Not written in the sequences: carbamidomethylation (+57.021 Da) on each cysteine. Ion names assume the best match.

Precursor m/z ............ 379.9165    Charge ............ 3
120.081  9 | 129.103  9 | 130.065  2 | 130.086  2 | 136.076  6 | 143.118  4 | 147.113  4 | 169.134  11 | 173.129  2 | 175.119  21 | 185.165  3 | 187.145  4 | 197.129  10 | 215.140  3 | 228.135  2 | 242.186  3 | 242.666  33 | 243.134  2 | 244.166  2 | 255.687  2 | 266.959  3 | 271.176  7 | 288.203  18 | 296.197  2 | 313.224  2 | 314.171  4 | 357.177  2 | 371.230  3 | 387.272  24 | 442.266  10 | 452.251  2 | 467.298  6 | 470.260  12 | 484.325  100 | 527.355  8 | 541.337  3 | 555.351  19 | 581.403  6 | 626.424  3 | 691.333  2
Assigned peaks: y4 484.325, y4²⁺ 242.666, y3 387.272, y1 175.119, b5 555.351, y2 288.203, int(VP-CO) 169.134, int(VP) 197.129, int(KELA) 442.266, a5 527.355, y2-NH3 271.176, y4-NH3 467.298, int(ELA) 314.171, int(EL-CO) 215.140, b3 371.230, b2 242.186, int(EL) 243.134, int(VPV) 296.197
Call: LKELAVPVIR [98%]
Modifications: none
Monoisotopic mass: 1136.7281 Da
Precursor mass error: -0.4 ppm
Intensity explained: 76%
Bond coverage: 7 of 9
From protein: Uncharacterized protein (Tb08.11J15.490, Q57YM4)
Position in protein: 97-106
Protein's organism: Trypanosoma brucei
Order not shown by the fragments: L1-K2, L4-A5

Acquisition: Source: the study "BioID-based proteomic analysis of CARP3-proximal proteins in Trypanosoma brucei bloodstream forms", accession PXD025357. Organism: Trypanosoma brucei. Sample conditions: material: cells; time: bloodstream form. The proteins had been digested by trypsin. The mass spectrometer used for acquisition was Q Exactive. Note that fragments of known charge are reported as if singly charged.